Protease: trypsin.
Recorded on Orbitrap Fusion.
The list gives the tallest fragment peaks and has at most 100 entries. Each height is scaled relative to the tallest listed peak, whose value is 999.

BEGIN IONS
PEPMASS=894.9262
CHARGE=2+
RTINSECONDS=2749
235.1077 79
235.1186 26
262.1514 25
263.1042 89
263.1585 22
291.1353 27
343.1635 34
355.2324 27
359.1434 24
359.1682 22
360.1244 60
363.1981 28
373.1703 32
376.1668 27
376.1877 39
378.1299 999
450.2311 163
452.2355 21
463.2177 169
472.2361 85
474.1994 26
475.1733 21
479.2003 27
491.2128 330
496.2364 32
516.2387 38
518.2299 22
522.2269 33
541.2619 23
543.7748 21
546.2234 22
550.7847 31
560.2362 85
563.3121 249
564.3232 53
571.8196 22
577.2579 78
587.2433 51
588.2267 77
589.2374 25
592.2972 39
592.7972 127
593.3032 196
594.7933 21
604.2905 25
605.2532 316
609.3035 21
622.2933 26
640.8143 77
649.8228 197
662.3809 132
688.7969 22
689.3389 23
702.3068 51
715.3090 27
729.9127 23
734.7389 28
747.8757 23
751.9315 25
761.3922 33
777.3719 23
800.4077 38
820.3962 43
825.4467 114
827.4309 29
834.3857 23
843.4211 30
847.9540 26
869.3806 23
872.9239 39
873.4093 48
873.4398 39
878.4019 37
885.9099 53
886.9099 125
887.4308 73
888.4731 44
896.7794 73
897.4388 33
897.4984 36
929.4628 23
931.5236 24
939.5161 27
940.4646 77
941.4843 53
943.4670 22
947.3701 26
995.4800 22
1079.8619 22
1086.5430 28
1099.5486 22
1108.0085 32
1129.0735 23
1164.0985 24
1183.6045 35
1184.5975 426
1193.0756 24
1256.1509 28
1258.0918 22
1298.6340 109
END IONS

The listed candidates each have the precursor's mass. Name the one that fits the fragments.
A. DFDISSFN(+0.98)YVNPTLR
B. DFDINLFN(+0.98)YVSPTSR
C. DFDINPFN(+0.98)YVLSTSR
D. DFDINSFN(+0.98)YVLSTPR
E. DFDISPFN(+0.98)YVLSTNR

C
How many b and y ions match? 5 for A, 10 for B, 16 for C, 8 for D and 5 for E.

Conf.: almost certain
Fragment annotation: y2 = 262.15, y3 = 363.20, y4 = 450.23, y5 = 563.31, y6 = 662.38, y7 = 825.45, y8 = 940.46, y10 = 1184.60, y10++ = 592.80, y11 = 1298.63, y11++ = 649.82, b2 = 263.10, b3 = 378.13, b4 = 491.21, b5 = 605.25, b6 = 702.31, y11-H2O++ = 640.81, b3-H2O = 360.12, b5-H2O = 587.24, b5-NH3 = 588.23, b8-NH3 = 947.37, a2 = 235.11, a4 = 463.22, a5 = 577.26, prec-H2O++ = 885.91, int(DIN) = 343.16, int(NPF) = 359.17, int(FDI) = 376.19, int(NPFN(+0.98)) = 474.20